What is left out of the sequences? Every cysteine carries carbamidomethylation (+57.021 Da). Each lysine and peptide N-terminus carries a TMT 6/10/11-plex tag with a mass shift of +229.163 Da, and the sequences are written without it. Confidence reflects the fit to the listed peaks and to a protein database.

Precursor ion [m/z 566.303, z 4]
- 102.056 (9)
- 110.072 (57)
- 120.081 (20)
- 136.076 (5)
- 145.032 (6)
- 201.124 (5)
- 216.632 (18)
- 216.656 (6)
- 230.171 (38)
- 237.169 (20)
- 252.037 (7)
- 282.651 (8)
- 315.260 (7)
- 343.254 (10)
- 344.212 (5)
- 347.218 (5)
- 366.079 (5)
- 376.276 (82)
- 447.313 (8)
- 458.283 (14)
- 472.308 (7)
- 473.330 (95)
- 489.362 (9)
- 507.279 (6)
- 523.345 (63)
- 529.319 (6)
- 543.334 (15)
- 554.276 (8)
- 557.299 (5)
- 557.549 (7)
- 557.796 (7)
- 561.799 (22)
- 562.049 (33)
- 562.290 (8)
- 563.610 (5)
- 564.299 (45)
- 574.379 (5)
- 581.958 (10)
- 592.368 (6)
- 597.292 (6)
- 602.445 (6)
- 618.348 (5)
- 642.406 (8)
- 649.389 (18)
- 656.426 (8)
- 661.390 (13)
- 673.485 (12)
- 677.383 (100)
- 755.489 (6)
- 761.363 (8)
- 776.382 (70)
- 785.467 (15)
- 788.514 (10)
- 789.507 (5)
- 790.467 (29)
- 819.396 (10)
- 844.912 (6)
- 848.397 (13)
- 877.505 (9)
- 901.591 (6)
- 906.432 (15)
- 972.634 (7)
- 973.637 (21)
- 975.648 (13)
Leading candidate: LEALELNECIDHTPK, carrying a sodium ion in place of a proton (+21.982 Da) at an undetermined site (prob. 90%)
From protein: Glutathione S-transferase omega-1 (Gsto1, Q9Z339)
Protein positions: 184-198
Protein's organism: Rattus norvegicus
Annotated peaks:
102.056  Imm-E
110.072  Imm-H
230.171  whole tag
237.169  y2++
315.260  a1+
343.254  b1+
347.218  y4-H2O++
376.276  y1+
473.330  y2+
543.334  b3+
561.799  precursor-H2O++++
562.049  precursor-NH3++++
574.379  y3+
656.426  b4+
785.467  b5+
844.912  b12++

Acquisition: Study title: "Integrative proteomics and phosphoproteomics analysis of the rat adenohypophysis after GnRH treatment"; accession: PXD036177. Species: Rattus norvegicus. Recorded for this sample: material: adenohypophysis; multiplexed conditions: negative control and GnRH (gonadorelin) treated. Digestion enzyme: trypsin. Spectra from Q Exactive HF, fragmentation method HCD.